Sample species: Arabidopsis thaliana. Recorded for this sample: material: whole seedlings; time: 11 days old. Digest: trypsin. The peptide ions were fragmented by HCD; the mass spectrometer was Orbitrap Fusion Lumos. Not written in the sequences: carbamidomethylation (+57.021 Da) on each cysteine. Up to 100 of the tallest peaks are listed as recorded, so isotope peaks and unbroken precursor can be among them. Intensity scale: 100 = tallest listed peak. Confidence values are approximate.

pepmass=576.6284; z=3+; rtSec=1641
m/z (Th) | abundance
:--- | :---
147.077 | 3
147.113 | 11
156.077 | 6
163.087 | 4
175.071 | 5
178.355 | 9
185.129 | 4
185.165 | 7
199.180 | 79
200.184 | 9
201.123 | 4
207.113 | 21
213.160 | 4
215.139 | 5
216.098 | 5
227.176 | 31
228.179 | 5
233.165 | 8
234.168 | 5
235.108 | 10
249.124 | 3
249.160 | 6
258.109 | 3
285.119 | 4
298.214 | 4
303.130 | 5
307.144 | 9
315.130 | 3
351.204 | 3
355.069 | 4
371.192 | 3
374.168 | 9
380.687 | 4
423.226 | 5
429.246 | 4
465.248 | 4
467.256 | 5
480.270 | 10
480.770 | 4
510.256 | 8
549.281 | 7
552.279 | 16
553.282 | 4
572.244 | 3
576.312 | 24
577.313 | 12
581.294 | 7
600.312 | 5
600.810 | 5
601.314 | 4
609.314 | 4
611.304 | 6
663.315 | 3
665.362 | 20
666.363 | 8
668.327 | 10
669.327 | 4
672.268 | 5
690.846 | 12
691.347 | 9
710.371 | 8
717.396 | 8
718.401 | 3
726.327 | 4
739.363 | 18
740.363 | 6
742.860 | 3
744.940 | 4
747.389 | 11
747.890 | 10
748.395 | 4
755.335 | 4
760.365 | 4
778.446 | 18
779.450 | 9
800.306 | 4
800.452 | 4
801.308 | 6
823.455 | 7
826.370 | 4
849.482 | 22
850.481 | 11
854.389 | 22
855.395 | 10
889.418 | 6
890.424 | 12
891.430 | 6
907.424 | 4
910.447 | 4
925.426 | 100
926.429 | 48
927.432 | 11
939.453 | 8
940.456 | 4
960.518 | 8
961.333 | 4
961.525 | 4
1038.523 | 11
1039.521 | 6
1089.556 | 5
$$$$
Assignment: AYLYQEDKPLTVCK
Probability: 90%
Other candidates: none
Modifications: only the fixed ones
Elemental formula: C78H122N18O24S
Monoisotopic mass: 1726.8600 Da
Explained intensity: 15%
Source protein: Protein LURP-one-related 12 (At3g15810, Q9LVZ8)
Observed mass: 1726.863 Da
Interpreted peaks:
147.113: y1
207.113: a2
235.108: b2
307.144: y2
600.312: y10-H2O++
600.810: y10-H2O++ iso1
601.314: y10-H2O++ iso2
609.314: y10++
690.846: y11++
691.347: y11++ iso1
717.396: y6
718.401: y6 iso1
747.389: y12++
747.890: y12++ iso1
748.395: y12++ iso2
960.518: y8
961.525: y8 iso1
1089.556: y9
Apparently also in the isolation window: LSQLVTEAYK, charge 2, m/z 576.32; its peaks: b2 201.123, y4 510.256, y5 611.304, y6 710.371, y7 823.455